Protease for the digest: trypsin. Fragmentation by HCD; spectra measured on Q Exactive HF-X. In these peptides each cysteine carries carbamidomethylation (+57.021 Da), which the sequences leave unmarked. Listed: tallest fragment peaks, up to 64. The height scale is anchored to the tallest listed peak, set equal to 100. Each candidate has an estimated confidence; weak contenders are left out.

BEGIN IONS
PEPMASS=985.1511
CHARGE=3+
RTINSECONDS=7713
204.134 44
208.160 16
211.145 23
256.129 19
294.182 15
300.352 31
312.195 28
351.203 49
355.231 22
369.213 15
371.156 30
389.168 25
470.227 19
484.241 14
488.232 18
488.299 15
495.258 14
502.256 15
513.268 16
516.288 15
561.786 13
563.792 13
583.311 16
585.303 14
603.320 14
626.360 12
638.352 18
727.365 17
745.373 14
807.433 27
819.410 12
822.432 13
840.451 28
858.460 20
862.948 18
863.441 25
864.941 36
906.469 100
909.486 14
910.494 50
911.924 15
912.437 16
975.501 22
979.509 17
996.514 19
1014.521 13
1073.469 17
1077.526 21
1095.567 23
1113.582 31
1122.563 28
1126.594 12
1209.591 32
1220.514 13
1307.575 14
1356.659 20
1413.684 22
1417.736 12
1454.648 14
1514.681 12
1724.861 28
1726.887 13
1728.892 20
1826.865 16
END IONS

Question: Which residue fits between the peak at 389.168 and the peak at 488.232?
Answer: The step is 99.064; valine (V) has residue mass 99.068 and matches it.

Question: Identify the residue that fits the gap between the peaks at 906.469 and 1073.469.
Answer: Here the gap is 167.000, a match for serine (S) with phosphorylation with its residue mass of 166.998.

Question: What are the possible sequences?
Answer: VDSSVLGSLSSVPLTGFSFS(+79.97)PGNSSLFGK
Est. probability: 99%

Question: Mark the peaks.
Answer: 906.469 = y9, 351.203 = y3, 204.134 = y2, 1209.591 = y12-H3PO4, 1113.582 = b12-H2O, 371.156 = b4-H2O, 312.195 = int PLT, 840.451 = b9-H2O, 1122.563 = y11-H3PO4, 1724.861 = y17-H3PO4, 389.168 = b4, 211.145 = int PL, 1413.684 = y14-H3PO4, 1356.659 = y13-H3PO4, 858.460 = b9, 470.227 = b5-H2O, 638.352 = y6, 488.232 = b5, 1073.469 = y10, 727.365 = b8-H2O, 583.311 = b6-H2O, 294.182 = int PLT-H2O, 369.213 = int PLTG, 911.924 = y17²⁺, 1454.648 = y13, 1307.575 = y12, 745.373 = b8, 1014.521 = b11-H2O, 561.786 = y11-H3PO4²⁺

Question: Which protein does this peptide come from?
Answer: Nuclear pore complex protein Nup50 (NUP50, Q9UKX7), residues 277 to 305.

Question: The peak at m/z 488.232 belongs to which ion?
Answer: What appears at m/z 488.232 is b5, namely the first 5 residues (VDSSV), charge 1+.